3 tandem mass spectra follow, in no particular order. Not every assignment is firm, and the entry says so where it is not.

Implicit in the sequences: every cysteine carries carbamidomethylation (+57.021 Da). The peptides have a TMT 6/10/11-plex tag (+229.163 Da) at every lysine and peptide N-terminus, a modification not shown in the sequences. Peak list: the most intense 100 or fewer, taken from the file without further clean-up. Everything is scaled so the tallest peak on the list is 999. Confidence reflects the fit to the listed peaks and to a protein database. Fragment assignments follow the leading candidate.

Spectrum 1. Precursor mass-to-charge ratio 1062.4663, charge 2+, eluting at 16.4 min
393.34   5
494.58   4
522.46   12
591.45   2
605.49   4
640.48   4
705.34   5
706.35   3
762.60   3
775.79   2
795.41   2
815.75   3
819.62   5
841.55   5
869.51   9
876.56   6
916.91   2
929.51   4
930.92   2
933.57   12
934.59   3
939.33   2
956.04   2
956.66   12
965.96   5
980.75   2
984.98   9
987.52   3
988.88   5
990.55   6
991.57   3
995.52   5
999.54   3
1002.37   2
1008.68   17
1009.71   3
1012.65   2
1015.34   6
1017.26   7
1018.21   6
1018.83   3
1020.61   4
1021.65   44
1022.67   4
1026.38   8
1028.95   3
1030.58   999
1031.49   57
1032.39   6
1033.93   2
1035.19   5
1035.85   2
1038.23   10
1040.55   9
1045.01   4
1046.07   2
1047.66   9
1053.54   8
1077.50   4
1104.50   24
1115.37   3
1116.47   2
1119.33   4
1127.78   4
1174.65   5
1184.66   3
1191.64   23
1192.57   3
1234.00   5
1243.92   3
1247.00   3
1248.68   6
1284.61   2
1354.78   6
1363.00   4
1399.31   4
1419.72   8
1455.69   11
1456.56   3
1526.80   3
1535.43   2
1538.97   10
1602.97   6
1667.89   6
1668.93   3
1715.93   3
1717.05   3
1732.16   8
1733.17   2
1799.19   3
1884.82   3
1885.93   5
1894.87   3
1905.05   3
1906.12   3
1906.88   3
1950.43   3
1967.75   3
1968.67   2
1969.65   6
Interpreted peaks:
  1030.58 y15-NH3
  1031.49 y15-NH3 M+1
  1104.50 y16
Peptide: YEM[Oxidation]TYSGGGGGGGGGGGGGTSR
How sure: weak

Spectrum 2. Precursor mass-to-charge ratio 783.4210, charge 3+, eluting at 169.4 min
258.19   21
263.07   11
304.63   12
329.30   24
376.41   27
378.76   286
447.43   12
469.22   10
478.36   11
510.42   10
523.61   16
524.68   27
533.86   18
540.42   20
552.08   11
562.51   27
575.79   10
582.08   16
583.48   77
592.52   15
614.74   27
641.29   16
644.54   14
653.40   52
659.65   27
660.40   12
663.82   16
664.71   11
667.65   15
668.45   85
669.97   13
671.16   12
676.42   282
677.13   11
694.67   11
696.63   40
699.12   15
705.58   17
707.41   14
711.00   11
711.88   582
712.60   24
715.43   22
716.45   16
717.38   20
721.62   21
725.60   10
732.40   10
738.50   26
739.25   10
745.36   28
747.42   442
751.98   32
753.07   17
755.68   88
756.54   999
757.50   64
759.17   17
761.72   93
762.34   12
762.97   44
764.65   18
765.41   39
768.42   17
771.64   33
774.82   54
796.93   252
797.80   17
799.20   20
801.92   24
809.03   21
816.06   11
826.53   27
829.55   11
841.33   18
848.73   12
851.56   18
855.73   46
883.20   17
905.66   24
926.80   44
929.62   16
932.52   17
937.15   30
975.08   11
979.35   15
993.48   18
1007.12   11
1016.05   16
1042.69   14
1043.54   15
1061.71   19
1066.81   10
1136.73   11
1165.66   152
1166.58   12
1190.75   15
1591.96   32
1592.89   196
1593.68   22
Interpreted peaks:
  376.41 y1
  378.76 y4 2+
  540.42 b2
  562.51 y2
  659.65 y3
  668.45 b3
  676.42 b9 2+
  711.88 b10 2+
  747.42 b11 2+
  756.54 y4
  757.50 y4 M+1
  765.41 b4
  796.93 b12 2+
  855.73 y5
  926.80 y6
  1165.66 b8
  1166.58 b8 M+1
  1592.89 b12
Peptide: YFQPGDEVWAAVPPWK
How sure: very strong
Chemical formula: C109[13C]8H164N22[15N]2O27
From protein: NAD(P)H oxidoreductase RTN4IP1, mitochondrial (Rtn4ip1, Q924D0)
Residues: 136-151

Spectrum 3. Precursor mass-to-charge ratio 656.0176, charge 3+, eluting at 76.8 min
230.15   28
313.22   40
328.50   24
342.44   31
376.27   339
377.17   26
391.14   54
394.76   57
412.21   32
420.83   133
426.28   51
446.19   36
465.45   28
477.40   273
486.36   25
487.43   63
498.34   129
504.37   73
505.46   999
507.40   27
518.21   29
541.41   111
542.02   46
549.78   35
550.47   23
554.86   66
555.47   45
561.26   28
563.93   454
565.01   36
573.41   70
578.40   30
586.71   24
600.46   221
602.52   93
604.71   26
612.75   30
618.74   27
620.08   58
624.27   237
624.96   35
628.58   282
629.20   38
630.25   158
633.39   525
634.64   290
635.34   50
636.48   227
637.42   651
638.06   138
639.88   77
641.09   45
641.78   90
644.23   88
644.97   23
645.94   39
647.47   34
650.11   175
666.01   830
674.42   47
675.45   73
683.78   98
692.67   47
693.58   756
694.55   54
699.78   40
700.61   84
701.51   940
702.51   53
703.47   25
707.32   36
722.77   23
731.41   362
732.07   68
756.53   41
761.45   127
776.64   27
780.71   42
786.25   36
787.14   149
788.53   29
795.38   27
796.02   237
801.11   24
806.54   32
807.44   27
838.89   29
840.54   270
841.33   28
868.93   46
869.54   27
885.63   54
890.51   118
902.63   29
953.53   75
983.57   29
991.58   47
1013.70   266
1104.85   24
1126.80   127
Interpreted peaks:
  376.27 y1
  377.17 y1 M+1
  420.83 y5 2+
  477.40 y6 2+
  498.34 b7-H2O 2+
  505.46 y2
  541.41 y7 2+
  563.93 b8 2+
  600.46 b3
  628.58 b9-H2O 2+
  633.39 y9 2+
  636.48 y3
  637.42 b9 2+
  650.11 precursor-H2O 3+
  666.01 b10 2+
  683.78 y10 2+
  693.58 y4
  694.55 y4 M+1
  701.51 b4
  702.51 b4 M+1
  731.41 b11 2+
  787.14 b12-H2O 2+
  840.54 y5
  885.63 b6
  953.53 y6
  1013.70 b7
  1126.80 b8
Peptide: EQLTPSQLM[Oxidation]GMEK
How sure: very strong
Chemical formula: C78[13C]8H146N18[15N]2O27S2
From protein: Transcription factor A, mitochondrial (Tfam, P40630)
Residues: 118-130

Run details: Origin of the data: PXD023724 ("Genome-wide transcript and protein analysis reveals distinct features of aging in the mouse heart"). Derived from Mus musculus. The protease used was trypsin. Instrument: Orbitrap Fusion, CID. Expect fragment mass errors of up to 0.5 m/z.